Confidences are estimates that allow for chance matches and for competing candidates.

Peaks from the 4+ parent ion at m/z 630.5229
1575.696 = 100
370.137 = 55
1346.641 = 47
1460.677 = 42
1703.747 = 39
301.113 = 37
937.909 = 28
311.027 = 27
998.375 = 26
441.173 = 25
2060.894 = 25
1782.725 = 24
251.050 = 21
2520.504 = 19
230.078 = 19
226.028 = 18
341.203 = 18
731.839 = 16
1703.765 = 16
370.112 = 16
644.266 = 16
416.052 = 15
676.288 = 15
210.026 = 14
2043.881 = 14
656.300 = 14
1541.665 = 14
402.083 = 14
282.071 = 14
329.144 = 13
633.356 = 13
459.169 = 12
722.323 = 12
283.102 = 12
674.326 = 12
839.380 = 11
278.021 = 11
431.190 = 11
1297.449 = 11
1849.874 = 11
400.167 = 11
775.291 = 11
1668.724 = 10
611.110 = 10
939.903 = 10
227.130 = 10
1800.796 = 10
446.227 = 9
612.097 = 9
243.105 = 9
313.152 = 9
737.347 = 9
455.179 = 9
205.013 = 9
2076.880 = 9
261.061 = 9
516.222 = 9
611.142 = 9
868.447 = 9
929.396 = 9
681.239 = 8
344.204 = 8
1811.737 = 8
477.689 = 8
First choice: DGGASAWGNQDDGNRSAWNNQGNK
Assignment confidence: good
Modified residues: none | Calculated monoisotopic mass: 2518.0606 Da | Share of listed intensity explained: 40% | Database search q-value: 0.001 | Protein: Transcription elongation factor SPT5 (SPT5, P27692) | Protein positions: 1028-1051 | Neutral mass: 2518.062 Da | Order not fixed by the main ion series: D1-G3, S5-A6, G8-N9, D12-W18, N19-K24
Identified fragments: 230.078: b3, 283.102: b4-H2O, 301.113: b4, 370.137: b5-H2O, 441.173: b6-H2O, 674.326: y6, 722.323: y13-NH3(2+), 929.396: y17-NH3(2+), 937.909: y17(2+), 1460.677: y13, 1575.696: y14, 1703.747: y15, 1800.796: y16-NH3, 2043.881: y18-NH3, 2060.894: y18

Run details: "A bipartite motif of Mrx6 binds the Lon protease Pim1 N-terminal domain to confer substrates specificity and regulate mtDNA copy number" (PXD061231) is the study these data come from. Species sampled: Saccharomyces cerevisiae. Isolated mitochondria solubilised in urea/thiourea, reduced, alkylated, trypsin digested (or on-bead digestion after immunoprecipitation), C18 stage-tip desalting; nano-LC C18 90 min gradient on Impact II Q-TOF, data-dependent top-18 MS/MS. Digestion of the proteins employed trypsin. Mass spectrometer used: impact II. Fragments with a clear isotope pattern were recalculated as singly charged ions.